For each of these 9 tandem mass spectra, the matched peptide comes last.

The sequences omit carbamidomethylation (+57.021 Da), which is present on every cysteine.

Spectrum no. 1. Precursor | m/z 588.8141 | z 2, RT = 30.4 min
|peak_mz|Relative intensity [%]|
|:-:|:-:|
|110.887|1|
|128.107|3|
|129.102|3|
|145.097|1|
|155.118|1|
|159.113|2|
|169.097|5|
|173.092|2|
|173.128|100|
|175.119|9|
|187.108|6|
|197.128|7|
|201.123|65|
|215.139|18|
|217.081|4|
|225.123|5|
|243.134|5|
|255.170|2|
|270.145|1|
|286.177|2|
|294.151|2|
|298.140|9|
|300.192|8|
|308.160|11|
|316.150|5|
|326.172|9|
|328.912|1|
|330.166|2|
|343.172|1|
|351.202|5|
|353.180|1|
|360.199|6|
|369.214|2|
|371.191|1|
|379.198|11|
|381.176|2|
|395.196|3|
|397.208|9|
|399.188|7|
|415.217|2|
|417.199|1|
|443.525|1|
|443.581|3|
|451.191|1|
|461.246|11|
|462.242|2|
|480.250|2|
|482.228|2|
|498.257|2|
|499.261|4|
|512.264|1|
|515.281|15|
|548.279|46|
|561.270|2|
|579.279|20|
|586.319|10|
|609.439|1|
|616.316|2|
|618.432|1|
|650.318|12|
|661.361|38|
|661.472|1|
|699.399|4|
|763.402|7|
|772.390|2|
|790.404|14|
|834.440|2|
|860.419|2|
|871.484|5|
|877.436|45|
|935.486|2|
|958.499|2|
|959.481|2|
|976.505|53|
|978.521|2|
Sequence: TVVSEISTGQR
Posterior probability: 0.99
Explained peaks:
- y1, 175.119
- y3, 360.199
- y4, 461.246
- y5, 548.279
- y6, 661.361
- y7, 790.404
- y8, 877.436
- y9, 976.505
- b2, 201.123
- b3, 300.192
- y3-NH3, 343.172
- y7-H2O, 772.390
- y9-H2O, 958.499
- y9-NH3, 959.481
- b4-H2O, 369.214
- b5-H2O, 498.257
- a2, 173.128
- internal VS-CO, 159.113
- internal VS-H2O, 169.097
- internal VS, 187.108
- internal EI-CO, 215.139
- internal SE, 217.081
- internal EI-H2O, 225.123
- internal EI, 243.134
- internal VVS, 286.177
- internal VSE-H2O, 298.140
- internal VSE, 316.150
- internal SEI, 330.166
- internal VVSE, 415.217
- internal SEIS, 417.199

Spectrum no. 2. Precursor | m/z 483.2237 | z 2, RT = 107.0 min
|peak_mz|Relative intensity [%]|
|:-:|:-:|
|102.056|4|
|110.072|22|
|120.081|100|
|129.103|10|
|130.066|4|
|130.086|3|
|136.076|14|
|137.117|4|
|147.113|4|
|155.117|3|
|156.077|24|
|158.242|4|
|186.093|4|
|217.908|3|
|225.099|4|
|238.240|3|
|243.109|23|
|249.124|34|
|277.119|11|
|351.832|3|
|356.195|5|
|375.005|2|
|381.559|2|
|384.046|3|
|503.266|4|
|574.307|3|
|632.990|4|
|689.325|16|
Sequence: FEN(+0.98)AFLSH
Posterior probability: 0.99
Explained peaks:
- y1, 156.077
- y2, 243.109
- y3, 356.195
- y4, 503.266
- y5, 574.307
- y6, 689.325
- b2, 277.119
- y2-H2O, 225.099
- a2, 249.124
- immonium E, 102.056
- immonium H, 110.072
- immonium F, 120.081

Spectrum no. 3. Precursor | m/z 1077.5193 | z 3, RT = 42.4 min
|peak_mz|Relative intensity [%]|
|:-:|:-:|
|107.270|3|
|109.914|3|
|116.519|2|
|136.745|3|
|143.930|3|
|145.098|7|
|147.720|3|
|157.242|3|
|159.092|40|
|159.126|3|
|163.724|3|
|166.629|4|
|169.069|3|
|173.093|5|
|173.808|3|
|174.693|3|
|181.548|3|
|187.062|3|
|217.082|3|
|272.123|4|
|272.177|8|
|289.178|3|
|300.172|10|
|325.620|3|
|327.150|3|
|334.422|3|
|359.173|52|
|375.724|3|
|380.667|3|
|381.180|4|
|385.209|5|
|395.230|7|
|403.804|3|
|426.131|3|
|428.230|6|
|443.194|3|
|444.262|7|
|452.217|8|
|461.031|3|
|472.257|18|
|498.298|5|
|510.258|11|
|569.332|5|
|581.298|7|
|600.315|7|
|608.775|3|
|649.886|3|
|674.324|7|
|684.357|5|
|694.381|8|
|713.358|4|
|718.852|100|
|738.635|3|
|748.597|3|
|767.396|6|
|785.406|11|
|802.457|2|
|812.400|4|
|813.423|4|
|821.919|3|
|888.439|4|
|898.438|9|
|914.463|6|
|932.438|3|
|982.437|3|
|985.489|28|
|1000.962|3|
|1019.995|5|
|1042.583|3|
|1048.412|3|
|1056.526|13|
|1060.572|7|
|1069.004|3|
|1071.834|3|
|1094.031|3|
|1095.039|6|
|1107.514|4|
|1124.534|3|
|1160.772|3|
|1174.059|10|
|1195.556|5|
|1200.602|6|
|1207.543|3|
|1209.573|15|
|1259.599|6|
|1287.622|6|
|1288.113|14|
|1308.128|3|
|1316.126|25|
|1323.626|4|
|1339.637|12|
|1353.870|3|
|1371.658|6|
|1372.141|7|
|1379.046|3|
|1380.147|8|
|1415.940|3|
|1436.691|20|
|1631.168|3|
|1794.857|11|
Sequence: TAWLQGGVACRPAPEEAPPGEAPPKEDLSEA
Posterior probability: 0.90
Explained peaks:
- y8, 888.439
- y9, 985.489
- y10, 1056.526
- y13, 1339.637
- y14, 1436.691
- y14^2+, 718.852
- y21^2+, 1094.031
- y22^2+, 1174.059
- y23^2+, 1209.573
- y25^2+, 1287.622
- y26^2+, 1316.126
- y27^2+, 1380.147
- b2, 173.093
- b3, 359.173
- b4, 472.257
- b5, 600.315
- b8, 813.423
- b11, 1200.602
- b17, 1794.857
- y27-NH3^2+, 1371.658
- a2, 145.098
- a4, 444.262
- parent-NH3^3+, 1071.834
- internal SE, 217.082
- internal WL-CO, 272.177
- internal WL, 300.172
- internal PPGE, 381.180
- internal WLQ, 428.230
- internal PPGEA, 452.217
- immonium W, 159.092
- y25^2+ isotope, 1288.113

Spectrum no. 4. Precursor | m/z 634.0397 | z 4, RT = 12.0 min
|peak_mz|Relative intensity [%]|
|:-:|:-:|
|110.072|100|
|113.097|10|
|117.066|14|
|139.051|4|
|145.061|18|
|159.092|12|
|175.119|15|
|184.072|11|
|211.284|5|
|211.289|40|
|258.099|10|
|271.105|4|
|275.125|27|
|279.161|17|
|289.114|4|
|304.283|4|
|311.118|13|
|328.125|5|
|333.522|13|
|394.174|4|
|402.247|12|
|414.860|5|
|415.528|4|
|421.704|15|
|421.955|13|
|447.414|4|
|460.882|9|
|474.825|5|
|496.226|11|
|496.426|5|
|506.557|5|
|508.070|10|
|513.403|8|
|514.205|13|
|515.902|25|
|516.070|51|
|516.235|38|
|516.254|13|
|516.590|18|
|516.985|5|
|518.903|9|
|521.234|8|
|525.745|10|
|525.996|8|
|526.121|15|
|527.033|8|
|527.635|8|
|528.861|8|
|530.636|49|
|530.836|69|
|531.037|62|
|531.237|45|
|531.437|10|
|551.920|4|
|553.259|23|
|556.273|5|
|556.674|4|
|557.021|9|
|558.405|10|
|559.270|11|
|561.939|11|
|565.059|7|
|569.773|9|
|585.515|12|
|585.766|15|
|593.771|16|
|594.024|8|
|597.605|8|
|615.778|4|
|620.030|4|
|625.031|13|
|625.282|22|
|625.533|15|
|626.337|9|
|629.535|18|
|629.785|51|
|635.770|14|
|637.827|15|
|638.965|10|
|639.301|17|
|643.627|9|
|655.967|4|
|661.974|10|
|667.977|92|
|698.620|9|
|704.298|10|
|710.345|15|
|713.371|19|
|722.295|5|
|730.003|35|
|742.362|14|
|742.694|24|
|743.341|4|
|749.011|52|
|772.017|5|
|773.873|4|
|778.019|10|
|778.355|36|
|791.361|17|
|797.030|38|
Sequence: GSGSGWSSSRGPYESGSGHSSGLGHR
Posterior probability: 0.90
Explained peaks:
- y1, 175.119
- y6, 626.337
- y7, 713.371
- y12^2+, 569.773
- y19^3+, 638.965
- y20^3+, 667.977
- y21^3+, 730.003
- y22^3+, 749.011
- y23^3+, 778.019
- y24^3+, 797.030
- b2, 145.061
- b4, 289.114
- y13-H2O^2+, 625.282
- b3-H2O, 184.072
- b4-H2O, 271.105
- b5-H2O, 328.125
- b6-H2O, 514.205
- a2, 117.066
- parent-H2O^4+, 629.535
- parent-NH3^4+, 629.785
- immonium H, 110.072
- immonium W, 159.092
- y19^3+ isotope, 639.301

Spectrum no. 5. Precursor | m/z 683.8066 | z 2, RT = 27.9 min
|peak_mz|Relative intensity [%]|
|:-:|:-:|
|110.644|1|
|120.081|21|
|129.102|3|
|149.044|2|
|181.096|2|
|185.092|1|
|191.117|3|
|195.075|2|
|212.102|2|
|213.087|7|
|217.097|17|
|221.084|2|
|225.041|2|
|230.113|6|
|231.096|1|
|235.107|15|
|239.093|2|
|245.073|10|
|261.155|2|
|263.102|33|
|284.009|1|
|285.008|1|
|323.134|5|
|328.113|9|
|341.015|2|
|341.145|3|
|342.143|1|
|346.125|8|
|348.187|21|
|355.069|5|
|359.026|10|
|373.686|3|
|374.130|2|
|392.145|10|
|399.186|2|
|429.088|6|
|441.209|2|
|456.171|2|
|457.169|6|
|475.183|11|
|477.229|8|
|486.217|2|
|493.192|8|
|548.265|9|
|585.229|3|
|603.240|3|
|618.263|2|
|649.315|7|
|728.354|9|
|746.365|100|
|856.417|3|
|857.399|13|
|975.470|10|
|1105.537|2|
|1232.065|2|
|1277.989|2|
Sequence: FDETQPTAESGGK
Posterior probability: 0.99
Explained peaks:
- y3, 261.155
- y4, 348.187
- y5, 477.229
- y6, 548.265
- y7, 649.315
- y8, 746.365
- y8^2+, 373.686
- y10, 975.470
- b2, 263.102
- b3, 392.145
- b4, 493.192
- y1-H2O, 129.102
- y8-H2O, 728.354
- y9-H2O, 856.417
- y9-NH3, 857.399
- b3-H2O, 374.130
- b4-H2O, 475.183
- b5-H2O, 603.240
- a2, 235.107
- internal TQ-H2O, 212.102
- internal ET-H2O, 213.087
- internal TQ, 230.113
- internal ET, 231.096
- internal DET-H2O, 328.113
- internal DET, 346.125
- internal PTAE, 399.186
- internal PTAES, 486.217
- immonium F, 120.081

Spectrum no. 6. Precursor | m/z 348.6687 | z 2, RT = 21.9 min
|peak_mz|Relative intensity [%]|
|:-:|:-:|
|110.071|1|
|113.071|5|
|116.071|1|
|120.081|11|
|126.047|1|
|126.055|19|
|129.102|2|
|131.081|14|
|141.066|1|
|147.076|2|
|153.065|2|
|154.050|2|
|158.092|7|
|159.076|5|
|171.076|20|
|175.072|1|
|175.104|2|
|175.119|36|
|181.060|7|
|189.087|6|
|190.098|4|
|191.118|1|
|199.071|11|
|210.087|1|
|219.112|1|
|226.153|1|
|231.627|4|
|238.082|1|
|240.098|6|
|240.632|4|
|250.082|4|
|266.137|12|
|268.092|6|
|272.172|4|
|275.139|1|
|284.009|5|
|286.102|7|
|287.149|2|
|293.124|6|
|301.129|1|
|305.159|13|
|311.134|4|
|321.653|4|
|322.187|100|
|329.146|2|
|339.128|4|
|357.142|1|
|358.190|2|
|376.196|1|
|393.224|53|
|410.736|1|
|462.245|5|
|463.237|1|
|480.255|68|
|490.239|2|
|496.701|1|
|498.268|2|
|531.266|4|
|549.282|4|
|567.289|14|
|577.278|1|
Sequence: ESSAFR
Posterior probability: 0.99
Explained peaks:
- y1, 175.119
- y2, 322.187
- y3, 393.224
- y4, 480.255
- y4^2+, 240.632
- y5, 567.289
- y1-NH3, 158.092
- y2-NH3, 305.159
- y3-NH3, 376.196
- y4-H2O, 462.245
- y4-H2O^2+, 231.627
- y5-H2O, 549.282
- y5-H2O^2+, 275.139
- b2-H2O, 199.071
- b3-H2O, 286.102
- b4-H2O, 357.142
- a2, 189.087
- internal SA-CO, 131.081
- internal SA-H2O, 141.066
- internal SS-CO, 147.076
- internal SA, 159.076
- internal SS, 175.072
- internal AF-CO, 191.118
- internal AF, 219.112
- immonium F, 120.081

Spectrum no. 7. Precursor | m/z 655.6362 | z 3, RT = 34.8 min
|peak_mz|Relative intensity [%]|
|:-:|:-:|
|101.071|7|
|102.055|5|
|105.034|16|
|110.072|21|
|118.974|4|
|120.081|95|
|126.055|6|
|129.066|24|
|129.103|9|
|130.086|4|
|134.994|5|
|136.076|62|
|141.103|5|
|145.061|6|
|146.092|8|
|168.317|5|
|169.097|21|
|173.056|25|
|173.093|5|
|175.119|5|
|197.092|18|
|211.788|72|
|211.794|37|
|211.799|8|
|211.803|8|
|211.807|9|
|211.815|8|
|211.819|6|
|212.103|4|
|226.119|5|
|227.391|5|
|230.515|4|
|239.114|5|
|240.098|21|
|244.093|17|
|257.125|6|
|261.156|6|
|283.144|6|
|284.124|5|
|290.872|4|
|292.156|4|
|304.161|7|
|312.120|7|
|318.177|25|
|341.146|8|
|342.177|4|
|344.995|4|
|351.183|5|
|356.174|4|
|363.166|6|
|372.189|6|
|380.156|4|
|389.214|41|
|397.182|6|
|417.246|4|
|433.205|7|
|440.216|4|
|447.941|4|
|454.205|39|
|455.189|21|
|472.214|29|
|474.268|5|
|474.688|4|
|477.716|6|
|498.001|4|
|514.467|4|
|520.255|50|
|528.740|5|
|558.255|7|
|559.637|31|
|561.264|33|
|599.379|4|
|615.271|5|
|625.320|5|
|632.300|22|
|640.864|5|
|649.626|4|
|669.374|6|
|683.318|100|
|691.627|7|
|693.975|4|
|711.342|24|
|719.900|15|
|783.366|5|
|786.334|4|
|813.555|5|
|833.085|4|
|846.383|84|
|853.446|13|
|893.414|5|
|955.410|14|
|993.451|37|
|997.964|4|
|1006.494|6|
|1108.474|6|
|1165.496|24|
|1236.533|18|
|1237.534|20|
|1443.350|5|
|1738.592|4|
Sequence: (-17.03)-QGFRKEAGDFYYMAGNK
Posterior probability: 0.99
Explained peaks:
- y2, 261.156
- y3, 318.177
- y4, 389.214
- y5, 520.255
- y6, 683.318
- y7, 846.383
- y8, 993.451
- y9, 1108.474
- y10, 1165.496
- y11, 1236.533
- y1-H2O, 129.103
- y1-NH3, 130.086
- y4-NH3, 372.189
- b5-NH3^2+, 292.156
- internal AG, 129.066
- internal GD-CO, 145.061
- internal GD, 173.056
- internal AGD, 244.093
- immonium Q, 101.071
- immonium E, 102.055
- immonium F, 120.081
- immonium Y, 136.076
- y11 isotope, 1237.534

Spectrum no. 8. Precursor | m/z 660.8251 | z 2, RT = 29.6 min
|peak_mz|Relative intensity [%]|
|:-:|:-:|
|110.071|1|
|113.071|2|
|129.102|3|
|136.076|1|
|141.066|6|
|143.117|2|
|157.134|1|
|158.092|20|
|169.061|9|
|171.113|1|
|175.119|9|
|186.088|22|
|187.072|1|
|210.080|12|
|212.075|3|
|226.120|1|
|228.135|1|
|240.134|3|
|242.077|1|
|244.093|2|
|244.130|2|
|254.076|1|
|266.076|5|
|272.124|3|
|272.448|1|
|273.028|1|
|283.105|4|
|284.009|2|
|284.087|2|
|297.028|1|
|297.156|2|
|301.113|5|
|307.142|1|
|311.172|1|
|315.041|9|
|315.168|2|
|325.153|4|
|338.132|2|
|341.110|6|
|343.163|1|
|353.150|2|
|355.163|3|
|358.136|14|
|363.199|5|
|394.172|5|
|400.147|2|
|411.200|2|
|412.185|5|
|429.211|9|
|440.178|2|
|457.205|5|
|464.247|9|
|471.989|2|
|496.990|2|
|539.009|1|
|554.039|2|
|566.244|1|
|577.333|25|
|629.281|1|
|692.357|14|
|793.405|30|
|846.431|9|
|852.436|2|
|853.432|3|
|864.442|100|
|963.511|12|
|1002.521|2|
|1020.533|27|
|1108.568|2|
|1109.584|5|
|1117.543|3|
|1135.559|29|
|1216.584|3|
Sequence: NADGVATDITSTR
Posterior probability: 0.99
Explained peaks:
- y1, 175.119
- y3, 363.199
- y4, 464.247
- y5, 577.333
- y6, 692.357
- y7, 793.405
- y8, 864.442
- y9, 963.511
- y10, 1020.533
- y11, 1135.559
- b2, 186.088
- b3, 301.113
- b4, 358.136
- b5, 457.205
- y8-H2O, 846.431
- y10-H2O, 1002.521
- y11-H2O, 1117.543
- b2-NH3, 169.061
- b3-H2O, 283.105
- b3-NH3, 284.087
- b4-NH3, 341.110
- b5-NH3, 440.178
- a2, 158.092
- a5, 429.211
- internal VA-CO, 143.117
- internal VA, 171.113
- internal AD, 187.072
- internal GVA, 228.135
- internal ADG, 244.093
- internal DGV, 272.124
- internal ADGV, 343.163

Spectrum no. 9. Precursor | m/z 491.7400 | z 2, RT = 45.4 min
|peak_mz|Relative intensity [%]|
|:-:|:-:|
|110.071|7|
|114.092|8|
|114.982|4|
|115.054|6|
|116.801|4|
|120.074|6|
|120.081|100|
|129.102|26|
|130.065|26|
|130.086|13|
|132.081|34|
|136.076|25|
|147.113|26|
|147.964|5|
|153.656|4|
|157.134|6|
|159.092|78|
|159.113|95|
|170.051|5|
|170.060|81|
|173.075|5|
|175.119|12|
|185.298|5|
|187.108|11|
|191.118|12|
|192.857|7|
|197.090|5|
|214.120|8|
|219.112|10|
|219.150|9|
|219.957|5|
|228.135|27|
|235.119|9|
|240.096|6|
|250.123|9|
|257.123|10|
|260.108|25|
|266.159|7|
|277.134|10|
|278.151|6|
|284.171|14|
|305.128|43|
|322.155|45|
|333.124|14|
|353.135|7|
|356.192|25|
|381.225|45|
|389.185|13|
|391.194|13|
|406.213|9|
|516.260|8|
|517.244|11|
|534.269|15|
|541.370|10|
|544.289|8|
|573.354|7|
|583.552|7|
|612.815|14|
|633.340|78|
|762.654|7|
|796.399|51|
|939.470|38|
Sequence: WYVQQMK
Posterior probability: 0.90
Explained peaks:
- y1, 147.113
- y2, 278.151
- y3, 406.213
- y4, 534.269
- y5, 633.340
- y6, 796.399
- y1-H2O, 129.102
- y1-NH3, 130.086
- y3-NH3, 389.185
- y4-H2O, 516.260
- y4-NH3, 517.244
- a2, 322.155
- internal VQQ, 356.192
- internal YVQ, 391.194
- immonium Y, 136.076
- immonium W, 159.092

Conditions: Sample organism: Homo sapiens. Peptide fragmentation: HCD.